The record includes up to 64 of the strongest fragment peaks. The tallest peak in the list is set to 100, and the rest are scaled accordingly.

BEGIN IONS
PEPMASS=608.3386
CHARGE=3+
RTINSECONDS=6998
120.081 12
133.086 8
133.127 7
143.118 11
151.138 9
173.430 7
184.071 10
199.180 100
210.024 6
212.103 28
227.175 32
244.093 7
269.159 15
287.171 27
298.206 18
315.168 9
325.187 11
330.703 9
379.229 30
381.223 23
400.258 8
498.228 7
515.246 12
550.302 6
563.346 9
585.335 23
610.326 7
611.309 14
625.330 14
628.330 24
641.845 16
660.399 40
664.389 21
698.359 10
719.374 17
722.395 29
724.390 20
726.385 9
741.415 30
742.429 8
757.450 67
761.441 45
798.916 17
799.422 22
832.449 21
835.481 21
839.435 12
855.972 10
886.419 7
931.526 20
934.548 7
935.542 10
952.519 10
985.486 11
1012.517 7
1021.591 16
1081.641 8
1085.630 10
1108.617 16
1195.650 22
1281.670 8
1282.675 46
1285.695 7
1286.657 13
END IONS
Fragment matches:
* 151.14 = y(1)
* 298.21 = y(2)
* 585.34 = y(5)
* 722.40 = y(6)
* 835.48 = y(7)
* 934.55 = y(8)
* 1108.62 = y(10)
* 1195.65 = y(11)
* 1282.68 = y(12)
* 641.85 = y(12)²⁺
* 798.92 = y(16)²⁺
* 227.18 = b(2)
* 133.13 = y(1)-H2O
* 199.18 = a(2)
* 315.17 = internal LGSG
* 120.08 = Imm-F
* 799.42 = y(16)²⁺ M+1
Top hit: ILGSGISSSSVLHGMVFK[Label:2H(4)] (99%)
Mods: a SILAC label on K18 | Formula: C81H131[2H]4N21O24S | Theoretical neutral mass: 1821.9961 Da | Explained intensity: 36% | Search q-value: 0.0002 | Protein: T-complex protein 1 subunit theta (CCT8, P50990) | Residues: 207-224 | Organism: Homo sapiens | Observed mass: 1821.994 Da | Order not fixed by the main ion series: G3-I6, G14-V16

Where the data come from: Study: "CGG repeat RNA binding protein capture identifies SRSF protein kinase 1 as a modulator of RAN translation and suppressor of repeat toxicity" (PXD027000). Organism of origin: Homo sapiens. Conditions of this sample: strain: HEK293T; material: cells; extract: FLAG pull-down of PP7-tagged RNA. Protein digestion was performed with trypsin. Tandem mass spectra were obtained on Orbitrap Fusion by means of HCD fragmentation.